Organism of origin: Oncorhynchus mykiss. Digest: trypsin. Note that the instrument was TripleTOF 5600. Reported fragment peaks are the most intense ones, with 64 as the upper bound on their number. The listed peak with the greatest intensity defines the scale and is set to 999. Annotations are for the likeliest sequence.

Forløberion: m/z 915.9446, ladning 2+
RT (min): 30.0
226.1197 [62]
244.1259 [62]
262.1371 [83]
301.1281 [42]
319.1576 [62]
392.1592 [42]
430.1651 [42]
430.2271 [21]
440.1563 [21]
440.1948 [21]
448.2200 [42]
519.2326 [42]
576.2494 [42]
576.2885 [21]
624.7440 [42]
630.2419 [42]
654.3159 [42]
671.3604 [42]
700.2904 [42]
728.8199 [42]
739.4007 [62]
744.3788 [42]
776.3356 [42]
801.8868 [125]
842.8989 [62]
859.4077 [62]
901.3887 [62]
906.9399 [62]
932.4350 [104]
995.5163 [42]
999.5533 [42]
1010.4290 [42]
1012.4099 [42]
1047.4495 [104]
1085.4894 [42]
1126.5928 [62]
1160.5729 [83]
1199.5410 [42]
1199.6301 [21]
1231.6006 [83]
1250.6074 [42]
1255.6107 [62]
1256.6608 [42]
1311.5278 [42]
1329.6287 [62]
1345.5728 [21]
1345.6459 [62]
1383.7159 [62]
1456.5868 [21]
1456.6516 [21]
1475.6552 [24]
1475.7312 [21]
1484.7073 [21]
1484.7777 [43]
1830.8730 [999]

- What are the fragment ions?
    262.14 y2 +DK
  319.16 y3 +G
  519.23 y5 +AE
  576.25 y6 +G
  776.34 y8 +AE
  932.44 y9 +R
  1047.45 y10 +D
  1160.57 y11 +L
  1231.60 y12 +A
  1345.65 y13 +N
  801.89 y15++ +KE
  859.41 y16++ +D
  1126.59 b10
  1255.61 b11 +E
  842.90 b16++
  244.13 y2-H2O
  1456.65 y14-H2O
  728.82 y14-H2O++
  654.32 b6-NH3
  906.94 precursor-H2O++
  1830.87 precursor

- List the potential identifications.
  LDKENALDRAEGAEGDK (0.99)

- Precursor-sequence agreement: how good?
  Computed m/z 915.9450, giving -0.5 ppm error.

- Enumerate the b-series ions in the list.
  b10, b11 and b16.

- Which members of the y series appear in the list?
  y2, y3, y5, y6, y8, y9, y10, y11, y12, y13, y15 and y16.

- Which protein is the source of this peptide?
  Tropomyosin 1 (LOC110520934, A0A8K9WSP7), residues 37 to 53 (not unique: other genes encoding it, 11).